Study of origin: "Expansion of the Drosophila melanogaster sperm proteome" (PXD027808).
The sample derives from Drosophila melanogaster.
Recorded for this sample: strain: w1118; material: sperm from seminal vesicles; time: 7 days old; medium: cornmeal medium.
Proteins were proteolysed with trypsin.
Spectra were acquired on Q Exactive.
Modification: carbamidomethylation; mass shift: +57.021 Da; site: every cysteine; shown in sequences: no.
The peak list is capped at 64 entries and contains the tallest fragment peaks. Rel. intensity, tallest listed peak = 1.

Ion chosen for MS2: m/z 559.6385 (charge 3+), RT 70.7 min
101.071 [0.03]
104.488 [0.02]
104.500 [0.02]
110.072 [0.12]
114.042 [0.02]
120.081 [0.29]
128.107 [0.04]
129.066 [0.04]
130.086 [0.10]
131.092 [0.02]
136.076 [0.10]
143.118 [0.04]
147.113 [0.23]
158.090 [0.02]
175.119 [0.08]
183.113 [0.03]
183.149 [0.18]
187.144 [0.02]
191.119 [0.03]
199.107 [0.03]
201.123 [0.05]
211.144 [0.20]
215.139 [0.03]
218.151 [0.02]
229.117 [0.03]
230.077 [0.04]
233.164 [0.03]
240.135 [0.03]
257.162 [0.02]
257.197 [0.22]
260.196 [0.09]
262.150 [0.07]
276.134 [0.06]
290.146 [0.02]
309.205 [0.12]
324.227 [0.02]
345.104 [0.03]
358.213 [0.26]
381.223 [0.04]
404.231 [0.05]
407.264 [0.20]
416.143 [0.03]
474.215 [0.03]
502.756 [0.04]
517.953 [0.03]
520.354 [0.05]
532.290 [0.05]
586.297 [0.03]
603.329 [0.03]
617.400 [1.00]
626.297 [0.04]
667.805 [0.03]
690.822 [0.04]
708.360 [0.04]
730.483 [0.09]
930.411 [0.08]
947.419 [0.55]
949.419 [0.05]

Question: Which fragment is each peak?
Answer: y1 147.113, y2 260.196, y3 407.264, y4 520.354, y5 617.400, y5++ 309.205, y6 730.483, b2 257.162, b3 404.231, b4 532.290, b5 603.329, b8 947.419, b8++ 474.215, y1-NH3 130.086, b2-NH3 240.135, b2-H2O++ 120.081, b5-NH3 586.297, b8-NH3 930.411, int. LP-CO 183.149, int. DL-CO 201.123, int. LP 211.144, int. DL 229.117, int. DN 230.077, int. QF 276.134, int. LPI 324.227, int. DND 345.104, int. PIF 358.213, int. ADND 416.143, Imm-Q 101.071

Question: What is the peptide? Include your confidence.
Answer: KQFQADNDLPIFLK [0.99]

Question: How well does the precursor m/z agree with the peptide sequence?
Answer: m/z calculated: 559.6384. Resulting error: +0.2 ppm.

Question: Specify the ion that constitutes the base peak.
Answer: For m/z 617.400, the assignment is y5: the last 5 residues (PIFLK), charge 1+.